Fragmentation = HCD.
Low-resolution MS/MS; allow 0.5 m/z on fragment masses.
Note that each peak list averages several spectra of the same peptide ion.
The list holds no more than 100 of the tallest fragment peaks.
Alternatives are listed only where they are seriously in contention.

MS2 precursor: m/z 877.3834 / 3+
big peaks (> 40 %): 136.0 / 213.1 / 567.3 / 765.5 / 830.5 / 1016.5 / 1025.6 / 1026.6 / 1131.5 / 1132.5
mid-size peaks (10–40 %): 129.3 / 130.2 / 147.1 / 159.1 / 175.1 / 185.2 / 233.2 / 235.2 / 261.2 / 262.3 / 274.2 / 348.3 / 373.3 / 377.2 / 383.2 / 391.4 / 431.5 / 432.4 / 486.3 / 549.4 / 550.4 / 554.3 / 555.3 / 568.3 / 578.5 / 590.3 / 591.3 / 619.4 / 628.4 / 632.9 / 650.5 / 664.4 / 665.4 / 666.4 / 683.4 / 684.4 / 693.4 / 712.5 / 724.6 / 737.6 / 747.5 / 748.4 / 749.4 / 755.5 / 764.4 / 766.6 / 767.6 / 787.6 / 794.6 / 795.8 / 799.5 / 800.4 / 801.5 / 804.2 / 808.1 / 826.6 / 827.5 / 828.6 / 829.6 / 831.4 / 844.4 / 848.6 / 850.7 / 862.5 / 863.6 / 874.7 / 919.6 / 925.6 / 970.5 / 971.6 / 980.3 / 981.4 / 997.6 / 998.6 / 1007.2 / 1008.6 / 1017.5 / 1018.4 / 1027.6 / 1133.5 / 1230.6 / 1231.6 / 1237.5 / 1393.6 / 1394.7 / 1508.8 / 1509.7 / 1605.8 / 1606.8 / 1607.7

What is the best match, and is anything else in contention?
TPHTNVDPYPDYVDWFEYEDK
Assignment confidence: very strong

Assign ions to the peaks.
| m/z | ion |
|---|---|
| 136.0 | imm. Y |
| 1025.6 | b9+ |
| 1131.5 | y8+ |
| 765.5 | b7+ |
| 1132.5 | y8+ isotope |
| 1016.5 | y7+ |
| 830.5 | y6+ |
| 1026.6 | b9+ isotope |
| 766.6 | b7+ isotope |
| 554.3 | y4+ |
| 748.4 | b7-NH3+ |
| 1017.5 | y7+ isotope |
| 831.4 | y6+ isotope |
| 683.4 | y5+ |
| 262.3 | y2+ |
| 650.5 | b6+ |
| 665.4 | y5-H2O+ |
| 373.3 | y3-H2O+ |
| 147.1 | y1+ |
| 1605.8 | y12+ |
| 1230.6 | y9+ |
| 1008.6 | b9-NH3+ |
| 391.4 | y3+ |
| 749.4 | b7-NH3+ isotope |
| 997.6 | a9+ |
| 862.5 | b8+ |
| 159.1 | imm. W |
| 1508.8 | y11+ |
| 808.1 | b14++ |
| 666.4 | y5-H2O+ isotope |
| 619.4 | b11++ |
| 1393.6 | y10+ |

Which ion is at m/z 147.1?
The peak at m/z 147.1 is y1+: the last residue (K), charge 1+.

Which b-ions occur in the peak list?
b6, b7, b8, b9, b11 and b14.